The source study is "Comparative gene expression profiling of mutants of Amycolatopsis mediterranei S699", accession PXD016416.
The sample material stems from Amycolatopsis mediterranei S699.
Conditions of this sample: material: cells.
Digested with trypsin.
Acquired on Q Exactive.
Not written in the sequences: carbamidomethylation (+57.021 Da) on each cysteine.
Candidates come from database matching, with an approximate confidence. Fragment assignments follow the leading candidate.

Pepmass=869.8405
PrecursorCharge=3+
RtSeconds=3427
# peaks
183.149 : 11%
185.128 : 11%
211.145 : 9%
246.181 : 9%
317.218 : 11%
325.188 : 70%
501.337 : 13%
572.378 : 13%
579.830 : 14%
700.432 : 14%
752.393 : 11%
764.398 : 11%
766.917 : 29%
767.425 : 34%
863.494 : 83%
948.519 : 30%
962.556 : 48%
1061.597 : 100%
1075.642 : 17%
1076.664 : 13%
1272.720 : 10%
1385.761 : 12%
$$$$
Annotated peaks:
mz,ion
246.18,y2 +VK
317.22,y3 +A
501.34,y5 +AL
572.38,y6 +A
700.43,y7 +Q
863.49,y8 +Y
962.56,y9 +V
1075.64,y10 +L
185.13,b2 +IA
752.39,b7
948.52,b9 +PV
1061.60,b10 +I
579.83,b11^2+ +P
1385.76,b13 +IN
766.92,b14^2+ +F
183.15,int IP-CO
211.15,int IP
325.19,int PIN
767.43,b14^2+ M+1
What it could be:
1. IAITTDHPVIPINFLVYQAALAVK | 90%
Mass error: +6.2 ppm; Bond coverage: 14 of 23; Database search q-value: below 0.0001; From protein: Metallo-dependent hydrolase (RAM_43290, A0A9R0P6J5); Location: 300-323; Precursor neutral mass: 2606.500 Da; Residues whose order the peaks leave open: I1-A2, I3-H7, P8-V9, I12-N13, A20-L21, V23-K24